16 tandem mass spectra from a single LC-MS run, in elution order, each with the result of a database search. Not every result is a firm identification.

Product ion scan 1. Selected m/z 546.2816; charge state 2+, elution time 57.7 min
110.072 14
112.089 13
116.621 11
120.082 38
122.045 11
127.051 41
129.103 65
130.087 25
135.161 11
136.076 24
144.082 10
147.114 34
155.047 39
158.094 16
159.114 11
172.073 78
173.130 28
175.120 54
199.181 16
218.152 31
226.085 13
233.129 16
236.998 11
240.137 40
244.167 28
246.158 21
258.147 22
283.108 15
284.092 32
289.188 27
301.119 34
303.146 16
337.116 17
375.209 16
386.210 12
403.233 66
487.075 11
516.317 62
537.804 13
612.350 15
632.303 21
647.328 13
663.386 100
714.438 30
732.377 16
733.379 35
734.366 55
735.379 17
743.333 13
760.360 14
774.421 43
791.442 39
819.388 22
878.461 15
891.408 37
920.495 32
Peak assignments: [(663.386, "y6"), (172.073, "b2"), (403.233, "y4"), (129.103, "y1-H2O"), (516.317, "y5"), (774.421, "y7-NH3"), (155.047, "b2-NH3"), (791.442, "y7"), (120.082, "imm(F)"), (147.114, "y1"), (301.119, "b3"), (284.092, "b3-NH3"), (920.495, "y8"), (218.152, "y2"), (289.188, "y3"), (130.087, "y1-NH3"), (283.108, "b3-H2O"), (386.210, "y4-NH3")]
Putative peptide: GNEQFINAAK, almost certain, 99%

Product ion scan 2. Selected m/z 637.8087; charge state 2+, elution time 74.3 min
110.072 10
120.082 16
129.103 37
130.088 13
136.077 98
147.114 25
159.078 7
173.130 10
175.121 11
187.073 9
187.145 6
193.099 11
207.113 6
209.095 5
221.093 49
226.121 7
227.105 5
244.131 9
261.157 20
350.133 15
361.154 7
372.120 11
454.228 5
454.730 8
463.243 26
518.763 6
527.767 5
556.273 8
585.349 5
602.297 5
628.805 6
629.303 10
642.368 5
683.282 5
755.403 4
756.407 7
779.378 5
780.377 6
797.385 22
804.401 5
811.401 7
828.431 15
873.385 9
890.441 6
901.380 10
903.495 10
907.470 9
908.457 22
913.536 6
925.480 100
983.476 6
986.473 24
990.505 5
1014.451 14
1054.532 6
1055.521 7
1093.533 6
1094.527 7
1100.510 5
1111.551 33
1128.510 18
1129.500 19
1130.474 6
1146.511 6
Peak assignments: [(925.480, "y8"), (136.077, "imm(Y)"), (221.093, "b2"), (129.103, "y1-H2O"), (1111.551, "y10"), (463.243, "y8++"), (147.114, "y1"), (908.457, "y8-NH3"), (261.157, "y2"), (1128.510, "b10"), (120.082, "imm(F)"), (828.431, "y7"), (350.133, "b3"), (1014.451, "b9"), (130.088, "y1-NH3"), (193.099, "a2"), (901.380, "b8"), (629.303, "prec-NH3++"), (873.385, "a8"), (244.131, "y2-NH3"), (187.073, "GE internal"), (907.470, "y8-H2O"), (454.730, "y8-NH3++"), (556.273, "y10++"), (811.401, "y7-NH3"), (1094.527, "y10-NH3"), (159.078, "GE-CO internal"), (1054.532, "y9"), (518.763, "y9-H2O++"), (1093.533, "y10-H2O"), (628.805, "prec-H2O++"), (227.105, "EP internal"), (454.228, "y8-H2O++"), (1100.510, "a10"), (527.767, "y9++")]
Putative peptide: YGEPGEVFINK with a sodium ion in place of a proton (+21.982 Da); the site is not settled, highly likely, 90%

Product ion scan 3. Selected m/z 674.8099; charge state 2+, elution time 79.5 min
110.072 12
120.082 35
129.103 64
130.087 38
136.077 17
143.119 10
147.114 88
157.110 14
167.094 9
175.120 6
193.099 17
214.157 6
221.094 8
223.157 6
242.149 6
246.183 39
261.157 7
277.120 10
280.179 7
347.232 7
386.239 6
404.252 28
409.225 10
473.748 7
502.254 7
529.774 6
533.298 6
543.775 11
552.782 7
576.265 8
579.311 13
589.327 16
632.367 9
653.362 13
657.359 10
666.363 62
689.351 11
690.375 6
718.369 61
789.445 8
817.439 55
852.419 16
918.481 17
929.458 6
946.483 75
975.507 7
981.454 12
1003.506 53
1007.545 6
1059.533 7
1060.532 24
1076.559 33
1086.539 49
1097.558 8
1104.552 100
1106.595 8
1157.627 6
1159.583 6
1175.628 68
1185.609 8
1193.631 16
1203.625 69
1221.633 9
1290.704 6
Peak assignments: [(147.114, "y1"), (129.103, "y1-H2O"), (130.087, "y1-NH3"), (120.082, "imm(F)"), (136.077, "imm(Y)"), (193.099, "a2"), (852.419, "y6"), (981.454, "y7"), (689.351, "y5"), (576.265, "y4"), (221.094, "b2"), (261.157, "y2")]
Putative peptide: GYFEYIEE[Carbamidomethyl]NK, less likely, 35%; or GYFEYIE[Carbamidomethyl]ENK, less likely, 35%; or anything else, less likely, 30%

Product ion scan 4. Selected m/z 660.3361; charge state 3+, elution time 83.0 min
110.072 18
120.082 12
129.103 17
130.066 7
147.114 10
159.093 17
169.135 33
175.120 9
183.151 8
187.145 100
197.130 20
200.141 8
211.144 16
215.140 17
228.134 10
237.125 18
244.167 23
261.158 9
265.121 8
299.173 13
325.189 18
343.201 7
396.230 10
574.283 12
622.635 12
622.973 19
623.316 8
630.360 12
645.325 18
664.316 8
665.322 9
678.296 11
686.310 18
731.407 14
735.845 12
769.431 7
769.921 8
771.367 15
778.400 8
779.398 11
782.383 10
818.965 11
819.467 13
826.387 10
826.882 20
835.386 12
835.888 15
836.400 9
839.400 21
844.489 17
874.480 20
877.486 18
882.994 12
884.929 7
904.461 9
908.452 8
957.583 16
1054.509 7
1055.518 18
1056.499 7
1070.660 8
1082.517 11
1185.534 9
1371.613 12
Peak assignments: [(244.167, "y2"), (839.400, "y8"), (826.882, "y15-NH3++"), (622.973, "y17+++ M+1"), (686.310, "y12++"), (110.072, "imm(H)"), (325.189, "PVQ internal"), (645.325, "y6"), (129.103, "y1-H2O"), (159.093, "imm(W)"), (211.144, "b2"), (771.367, "y14++"), (835.888, "y15++ M+1"), (299.173, "VQA internal"), (835.386, "y15++"), (1371.613, "y12"), (574.283, "y5"), (622.635, "y17+++"), (735.845, "y13++"), (147.114, "y1"), (782.383, "y7"), (826.387, "y15-H2O++"), (1185.534, "y11"), (183.151, "a2"), (884.929, "y16++")]
Putative peptide: IPVQAVWAGW[Dioxidation]GHASENPK, about even, 60%; or IPVQAVW[Dioxidation]AGWGHASENPK, less likely, 20%; or anything else, less likely, 20%

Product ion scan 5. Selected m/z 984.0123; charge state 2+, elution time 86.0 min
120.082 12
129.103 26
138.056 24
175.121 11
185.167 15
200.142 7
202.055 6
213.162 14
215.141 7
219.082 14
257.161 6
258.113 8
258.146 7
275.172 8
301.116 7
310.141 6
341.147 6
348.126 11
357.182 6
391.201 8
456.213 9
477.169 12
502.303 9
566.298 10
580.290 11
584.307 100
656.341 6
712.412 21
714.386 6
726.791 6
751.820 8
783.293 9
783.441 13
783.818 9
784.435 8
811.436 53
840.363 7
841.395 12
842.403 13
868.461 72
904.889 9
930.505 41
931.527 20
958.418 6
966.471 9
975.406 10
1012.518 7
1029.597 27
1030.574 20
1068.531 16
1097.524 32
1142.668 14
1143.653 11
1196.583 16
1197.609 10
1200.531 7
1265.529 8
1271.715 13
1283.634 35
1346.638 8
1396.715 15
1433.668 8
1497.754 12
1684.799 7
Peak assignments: [(811.436, "y7"), (1283.634, "y11"), (1097.524, "y9"), (1196.583, "y10"), (1396.715, "y12"), (185.167, "a2"), (213.162, "b2"), (842.403, "y15++"), (1497.754, "y13"), (175.121, "y1"), (966.471, "y8-NH3"), (502.303, "y4"), (258.113, "AGE internal"), (714.386, "y6"), (310.141, "PPD internal")]
Putative peptide: VLAGETLSVND[Carbamidomethyl]PPDVLDR, more likely than not, 65%; or VLAGETLSVNDPPD[Carbamidomethyl]VLDR, less likely, 5%; or anything else, less likely, 30%

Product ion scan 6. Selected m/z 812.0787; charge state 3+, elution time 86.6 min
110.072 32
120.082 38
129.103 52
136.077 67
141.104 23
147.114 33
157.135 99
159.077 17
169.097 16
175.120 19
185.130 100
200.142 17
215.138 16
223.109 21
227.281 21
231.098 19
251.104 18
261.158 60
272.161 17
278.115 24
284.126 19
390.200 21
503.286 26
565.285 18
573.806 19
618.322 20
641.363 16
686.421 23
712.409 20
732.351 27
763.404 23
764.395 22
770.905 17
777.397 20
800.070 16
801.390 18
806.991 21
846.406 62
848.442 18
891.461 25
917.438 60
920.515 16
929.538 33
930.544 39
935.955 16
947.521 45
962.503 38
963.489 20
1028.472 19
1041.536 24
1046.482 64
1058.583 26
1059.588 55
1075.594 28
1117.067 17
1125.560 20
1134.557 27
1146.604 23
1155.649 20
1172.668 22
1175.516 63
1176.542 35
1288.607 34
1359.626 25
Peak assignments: [(185.130, "b2"), (157.135, "a2"), (136.077, "imm(Y)"), (1046.482, "y9"), (1175.516, "y10"), (846.406, "y7"), (917.438, "y8"), (261.158, "y2"), (129.103, "y1-H2O"), (947.521, "b8"), (1288.607, "y11"), (147.114, "y1"), (1075.594, "b9"), (732.351, "y6"), (503.286, "y4"), (1359.626, "y12"), (1146.604, "b10"), (223.109, "SY-CO internal"), (390.200, "y3"), (1125.560, "y19++"), (1028.472, "y9-H2O"), (573.806, "b10++"), (848.442, "b7"), (251.104, "SY internal"), (159.077, "AS internal"), (272.161, "b3")]
Putative peptide: LASYLDK[Carbamidomethyl]VQALEEANNDLENK, about even, 40%; or LASYLD[Carbamidomethyl]KVQALEEANNDLENK, less likely, 30%; or anything else, less likely, 30%

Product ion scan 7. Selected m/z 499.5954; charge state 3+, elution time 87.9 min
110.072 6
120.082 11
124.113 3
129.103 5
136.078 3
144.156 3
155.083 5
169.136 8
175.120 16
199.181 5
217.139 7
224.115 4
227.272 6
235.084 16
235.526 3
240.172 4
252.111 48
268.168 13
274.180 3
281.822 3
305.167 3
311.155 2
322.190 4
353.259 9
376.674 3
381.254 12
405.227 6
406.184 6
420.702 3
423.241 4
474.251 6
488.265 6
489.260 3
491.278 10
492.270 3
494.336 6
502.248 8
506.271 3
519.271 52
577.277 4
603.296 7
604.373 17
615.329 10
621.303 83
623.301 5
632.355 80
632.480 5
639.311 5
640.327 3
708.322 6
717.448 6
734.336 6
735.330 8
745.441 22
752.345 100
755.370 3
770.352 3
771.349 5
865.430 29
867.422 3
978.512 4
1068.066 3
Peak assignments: no ion series assigned
Putative peptide: none found

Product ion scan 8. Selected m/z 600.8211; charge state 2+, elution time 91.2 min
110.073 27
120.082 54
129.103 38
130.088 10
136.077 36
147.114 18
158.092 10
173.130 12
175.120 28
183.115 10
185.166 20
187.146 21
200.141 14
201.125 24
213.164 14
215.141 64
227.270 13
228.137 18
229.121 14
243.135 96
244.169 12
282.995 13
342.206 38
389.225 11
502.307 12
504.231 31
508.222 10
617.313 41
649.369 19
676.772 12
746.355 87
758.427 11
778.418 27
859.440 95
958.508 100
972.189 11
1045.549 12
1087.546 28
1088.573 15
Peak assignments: [(958.508, "y8"), (243.135, "b2"), (859.440, "y7"), (746.355, "y6"), (215.141, "a2"), (617.313, "y5"), (342.206, "b3"), (504.231, "y4"), (1087.546, "y9"), (175.120, "y1"), (201.125, "EV-CO internal"), (229.121, "EV internal"), (158.092, "y1-NH3")]
Putative peptide: IEVIEIMTD[Dehydrated]R, about even, 60%; or IEVIEIMT[Dehydrated]DR, less likely, 30%

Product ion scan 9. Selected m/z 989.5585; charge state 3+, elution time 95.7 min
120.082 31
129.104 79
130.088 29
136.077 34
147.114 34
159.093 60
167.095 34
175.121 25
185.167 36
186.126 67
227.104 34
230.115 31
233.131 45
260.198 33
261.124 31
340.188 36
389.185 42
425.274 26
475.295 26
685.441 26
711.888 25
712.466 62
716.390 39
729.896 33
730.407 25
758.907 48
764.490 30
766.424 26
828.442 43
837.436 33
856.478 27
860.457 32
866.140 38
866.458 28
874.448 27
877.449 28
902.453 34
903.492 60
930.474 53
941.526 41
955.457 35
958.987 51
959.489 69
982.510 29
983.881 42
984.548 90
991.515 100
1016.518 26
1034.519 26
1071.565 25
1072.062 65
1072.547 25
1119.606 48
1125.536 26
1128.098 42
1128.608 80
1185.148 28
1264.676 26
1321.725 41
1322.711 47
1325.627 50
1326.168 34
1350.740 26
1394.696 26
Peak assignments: [(1128.608, "b20++ M+1"), (129.104, "y1-H2O"), (959.489, "b17++ M+1"), (712.466, "y6"), (159.093, "imm(W)"), (958.987, "b17++"), (1128.098, "b20++"), (983.881, "prec-NH3+++"), (1321.725, "b12"), (340.188, "LPE internal"), (147.114, "y1"), (729.896, "b13++"), (260.198, "y2"), (764.490, "b7"), (130.088, "y1-NH3"), (175.121, "b3-H2O++"), (1071.565, "b19++")]
Putative peptide: RIPVQAVWAGWGHASE[Carbamidomethyl]NPKLPELLLK, less likely, 15%; or RIPVQAVWAGWGHASENPK[Carbamidomethyl]LPELLLK, less likely, 15%; or RIPVQAVWAGWGH[Carbamidomethyl]ASENPKLPELLLK, less likely, 5%; or anything else, more likely than not, 65%

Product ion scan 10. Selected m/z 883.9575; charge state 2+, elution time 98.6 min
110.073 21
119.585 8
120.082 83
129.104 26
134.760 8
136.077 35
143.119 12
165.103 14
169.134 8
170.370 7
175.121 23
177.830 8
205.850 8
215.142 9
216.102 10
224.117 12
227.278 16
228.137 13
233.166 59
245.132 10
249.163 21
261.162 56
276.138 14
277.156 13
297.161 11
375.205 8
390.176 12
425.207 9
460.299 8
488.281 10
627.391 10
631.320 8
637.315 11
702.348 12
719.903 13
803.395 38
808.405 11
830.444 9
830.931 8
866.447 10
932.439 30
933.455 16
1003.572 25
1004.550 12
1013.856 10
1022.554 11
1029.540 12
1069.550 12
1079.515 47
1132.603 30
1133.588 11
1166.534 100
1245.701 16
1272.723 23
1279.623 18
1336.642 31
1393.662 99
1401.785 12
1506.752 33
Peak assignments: [(1166.534, "y10"), (1393.662, "y13"), (120.082, "imm(F)"), (233.166, "a2"), (261.162, "b2"), (1079.515, "y9"), (803.395, "y7"), (1506.752, "y14"), (1336.642, "y12"), (932.439, "y8"), (175.121, "y1"), (1279.623, "y11"), (228.137, "IGG internal"), (702.348, "y6"), (488.281, "b5"), (375.205, "FIGG internal"), (631.320, "y11-H2O++")]
Putative peptide: LFIGGLSFETTD[Dehydrated]ESLR, about even, 40%; or LFIGGLSFETT[Dehydrated]DESLR, less likely, 20%; or LFIGGLSFETTDES[Dehydrated]LR, less likely, 15%; or LFIGGLSFETTDE[Dehydrated]SLR, less likely, 10%; or anything else, less likely, 15%

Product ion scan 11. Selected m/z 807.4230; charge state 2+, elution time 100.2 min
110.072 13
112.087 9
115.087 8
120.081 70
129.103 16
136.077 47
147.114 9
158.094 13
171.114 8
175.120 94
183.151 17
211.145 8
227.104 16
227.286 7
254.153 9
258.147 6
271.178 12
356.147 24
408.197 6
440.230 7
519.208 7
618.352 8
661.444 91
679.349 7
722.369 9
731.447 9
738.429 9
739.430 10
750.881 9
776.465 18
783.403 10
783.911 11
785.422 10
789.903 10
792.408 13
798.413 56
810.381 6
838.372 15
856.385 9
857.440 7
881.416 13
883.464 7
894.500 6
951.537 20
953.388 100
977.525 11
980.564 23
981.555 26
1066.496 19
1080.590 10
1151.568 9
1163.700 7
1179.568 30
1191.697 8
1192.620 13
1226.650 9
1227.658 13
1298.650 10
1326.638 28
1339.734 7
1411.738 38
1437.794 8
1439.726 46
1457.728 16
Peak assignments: [(953.388, "b9"), (175.120, "y1"), (661.444, "y5"), (120.081, "imm(F)"), (798.413, "prec-H2O++"), (1439.726, "b13"), (1411.738, "a13"), (1179.568, "b11"), (1326.638, "b12"), (1066.496, "b10"), (776.465, "y6"), (838.372, "b8"), (1192.620, "y10-NH3"), (158.094, "y1-NH3"), (271.178, "y2-NH3"), (1298.650, "a12"), (750.881, "y13++"), (722.369, "y12++"), (112.087, "imm(R-NH3)"), (171.114, "b2"), (810.381, "a8"), (258.147, "b3")]
Putative peptide: IGSFGPQEDLLFLR with a sodium ion in place of a proton (+21.982 Da) (unlocalised), highly likely, 90%

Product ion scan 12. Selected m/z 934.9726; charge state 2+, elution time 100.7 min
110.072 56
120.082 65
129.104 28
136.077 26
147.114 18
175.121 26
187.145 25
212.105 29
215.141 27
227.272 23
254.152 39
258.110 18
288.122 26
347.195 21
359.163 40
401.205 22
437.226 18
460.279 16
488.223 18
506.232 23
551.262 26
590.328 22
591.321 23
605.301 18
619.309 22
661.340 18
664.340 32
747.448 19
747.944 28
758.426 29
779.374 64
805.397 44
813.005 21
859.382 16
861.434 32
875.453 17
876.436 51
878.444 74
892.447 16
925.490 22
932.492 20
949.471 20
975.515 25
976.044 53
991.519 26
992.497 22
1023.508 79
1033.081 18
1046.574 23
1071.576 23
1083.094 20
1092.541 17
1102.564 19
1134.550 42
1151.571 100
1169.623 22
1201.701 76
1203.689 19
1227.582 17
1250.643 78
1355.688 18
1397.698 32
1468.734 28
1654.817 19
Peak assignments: [(1151.571, "b11"), (1023.508, "y9"), (1250.643, "y11"), (878.444, "y16++"), (120.082, "imm(F)"), (876.436, "y8"), (805.397, "y7"), (1134.550, "b11-NH3"), (254.152, "b3-H2O"), (1397.698, "y12"), (129.104, "y1-H2O"), (1468.734, "y13"), (215.141, "b2"), (288.122, "TGE internal"), (975.515, "b9-H2O"), (187.145, "a2"), (591.321, "a6"), (401.205, "b4"), (619.309, "b6"), (347.195, "y3"), (1654.817, "y15"), (258.110, "GEA internal"), (147.114, "y1"), (460.279, "y4")]
Putative peptide: ITGEAFVQFASQ[Deamidated]ELAEK, highly likely, 95%

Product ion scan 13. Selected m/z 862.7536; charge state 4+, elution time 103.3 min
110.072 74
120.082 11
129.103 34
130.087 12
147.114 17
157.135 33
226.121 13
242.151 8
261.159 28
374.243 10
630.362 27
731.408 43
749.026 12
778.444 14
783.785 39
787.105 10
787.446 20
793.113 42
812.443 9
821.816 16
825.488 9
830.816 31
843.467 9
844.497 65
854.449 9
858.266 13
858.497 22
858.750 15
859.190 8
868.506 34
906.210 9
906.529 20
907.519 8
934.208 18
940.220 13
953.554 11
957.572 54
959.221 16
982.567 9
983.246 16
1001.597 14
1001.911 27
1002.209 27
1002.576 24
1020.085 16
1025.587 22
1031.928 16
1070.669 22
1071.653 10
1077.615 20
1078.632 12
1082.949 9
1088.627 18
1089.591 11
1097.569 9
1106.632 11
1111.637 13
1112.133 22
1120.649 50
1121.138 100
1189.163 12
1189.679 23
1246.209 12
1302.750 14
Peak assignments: [(1121.138, "b21++"), (110.072, "imm(H)"), (844.497, "y9"), (957.572, "y10"), (731.408, "y8"), (129.103, "y1-H2O"), (157.135, "a2"), (261.159, "y2"), (1001.911, "b29+++"), (630.362, "y7"), (1189.679, "b22++"), (858.497, "prec-NH3++++"), (1070.669, "y11"), (1112.133, "b21-H2O++"), (1025.587, "b30+++"), (1077.615, "b20++"), (906.529, "b17++"), (1088.627, "y31+++"), (147.114, "y1"), (959.221, "b27+++"), (1031.928, "y29+++"), (858.750, "prec-NH3++++ M+1"), (1302.750, "b24++"), (940.220, "b26+++"), (1246.209, "b23++"), (130.087, "y1-NH3"), (374.243, "y3"), (242.151, "b3")]
Putative peptide: AIGIGAYLVRLGQRTIQ[Deamidated]VENSHLILTGAGALNK, less likely, 30%; or AIGIGAYLVRLGQRTIQVEN[Deamidated]SHLILTGAGALNK, less likely, 25%; or AIGIGAYLVRLGQ[Deamidated]RTIQVENSHLILTGAGALNK, less likely, 25%; or AIGIGAYLVRLGQRTIQVENSHLILTGAGALNK picked at isotope +1, less likely, 5%

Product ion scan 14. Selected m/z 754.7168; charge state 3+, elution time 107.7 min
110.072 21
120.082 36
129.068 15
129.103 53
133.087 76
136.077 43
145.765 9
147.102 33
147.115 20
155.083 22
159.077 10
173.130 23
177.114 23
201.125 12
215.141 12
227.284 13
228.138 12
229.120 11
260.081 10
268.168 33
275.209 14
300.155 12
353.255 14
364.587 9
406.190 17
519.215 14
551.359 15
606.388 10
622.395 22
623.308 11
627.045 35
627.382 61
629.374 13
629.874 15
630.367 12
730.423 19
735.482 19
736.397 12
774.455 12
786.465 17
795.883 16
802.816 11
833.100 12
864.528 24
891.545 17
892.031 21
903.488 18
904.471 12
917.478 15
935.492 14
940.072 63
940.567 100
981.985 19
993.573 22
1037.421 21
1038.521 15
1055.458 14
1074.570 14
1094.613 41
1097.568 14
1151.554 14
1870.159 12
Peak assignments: [(129.103, "y1-H2O"), (136.077, "imm(Y)"), (1094.613, "y9"), (864.528, "y7"), (993.573, "y8"), (622.395, "y5"), (1037.421, "b9-H2O"), (147.115, "y1"), (981.985, "y16++"), (735.482, "y6"), (1038.521, "y17++"), (917.478, "y15++"), (551.359, "y4"), (275.209, "y2"), (1055.458, "b9"), (300.155, "b3"), (159.077, "a2")]
Putative peptide: ADLEM[Oxidation]QIESLTEELAYLKK + a sodium ion in place of a proton (+21.982 Da) (site open), highly likely, 90%

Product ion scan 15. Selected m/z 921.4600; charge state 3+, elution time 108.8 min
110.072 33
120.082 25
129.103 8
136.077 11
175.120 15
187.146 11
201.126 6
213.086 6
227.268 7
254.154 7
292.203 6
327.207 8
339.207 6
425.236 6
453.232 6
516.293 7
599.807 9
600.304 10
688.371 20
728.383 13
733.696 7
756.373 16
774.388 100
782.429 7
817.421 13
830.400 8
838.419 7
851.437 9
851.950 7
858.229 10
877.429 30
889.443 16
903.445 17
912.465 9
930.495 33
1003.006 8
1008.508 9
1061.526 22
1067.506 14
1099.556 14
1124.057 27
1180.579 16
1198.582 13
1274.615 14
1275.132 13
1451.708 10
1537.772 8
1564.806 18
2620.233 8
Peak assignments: [(110.072, "imm(H)"), (930.495, "y8"), (1124.057, "y19++"), (1061.526, "y9"), (688.371, "y6"), (1564.806, "b14"), (1180.579, "y20++"), (175.120, "y1"), (1274.615, "y22++"), (1067.506, "y18++"), (1198.582, "y10"), (817.421, "y7"), (187.146, "a2"), (1451.708, "b13"), (600.304, "y10++ M+1"), (599.807, "y10++"), (912.465, "y8-H2O"), (851.437, "b15++"), (1008.508, "b9"), (1003.006, "y17++"), (254.154, "b3-H2O"), (516.293, "b5"), (201.126, "SL internal")]
Putative peptide: ITGMLLEIDNSELLHMLESPESLR and a sodium ion in place of a proton (+21.982 Da), position not fixed by the fragments, highly likely, 90%

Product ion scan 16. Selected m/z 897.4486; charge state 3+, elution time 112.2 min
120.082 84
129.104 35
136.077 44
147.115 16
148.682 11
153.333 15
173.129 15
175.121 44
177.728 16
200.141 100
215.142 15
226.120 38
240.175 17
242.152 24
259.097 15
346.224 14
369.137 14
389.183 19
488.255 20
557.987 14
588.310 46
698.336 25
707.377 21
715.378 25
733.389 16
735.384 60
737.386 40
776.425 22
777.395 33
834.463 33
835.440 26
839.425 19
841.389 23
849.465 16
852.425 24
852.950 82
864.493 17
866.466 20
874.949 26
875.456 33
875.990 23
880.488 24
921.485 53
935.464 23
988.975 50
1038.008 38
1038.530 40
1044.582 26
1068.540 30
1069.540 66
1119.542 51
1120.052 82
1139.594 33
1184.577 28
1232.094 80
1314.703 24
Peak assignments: [(200.141, "a2"), (120.082, "imm(F)"), (1120.052, "y19++ M+1"), (1232.094, "y21++"), (735.384, "y6"), (921.485, "y8"), (1119.542, "y19++"), (588.310, "y5"), (136.077, "imm(Y)"), (175.121, "y1"), (1038.008, "y18++"), (834.463, "y7"), (1139.594, "y10"), (1068.540, "y9"), (715.378, "b6"), (488.255, "PQYV internal"), (389.183, "PQY internal")]
Putative peptide: NLPQYVSNELLEEAFSVFGQVER, carrying a sodium ion in place of a proton (+21.982 Da) at an undetermined site, highly likely, 90%

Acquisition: Organism of origin: Homo sapiens. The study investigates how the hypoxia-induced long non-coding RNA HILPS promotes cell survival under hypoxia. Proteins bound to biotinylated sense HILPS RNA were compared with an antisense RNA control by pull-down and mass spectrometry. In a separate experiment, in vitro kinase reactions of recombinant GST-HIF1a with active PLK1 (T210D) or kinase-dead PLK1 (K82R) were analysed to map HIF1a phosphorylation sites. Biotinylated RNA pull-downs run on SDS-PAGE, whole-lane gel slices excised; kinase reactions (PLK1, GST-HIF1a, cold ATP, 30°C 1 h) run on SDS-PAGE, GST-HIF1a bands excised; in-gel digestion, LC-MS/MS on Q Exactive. Conditions of this sample: material: RNA pull-down eluate; treatment: bait: biotinylated sense HILPS RNA. Digest: trypsin. Instrument: Q Exactive (fragmentation by HCD).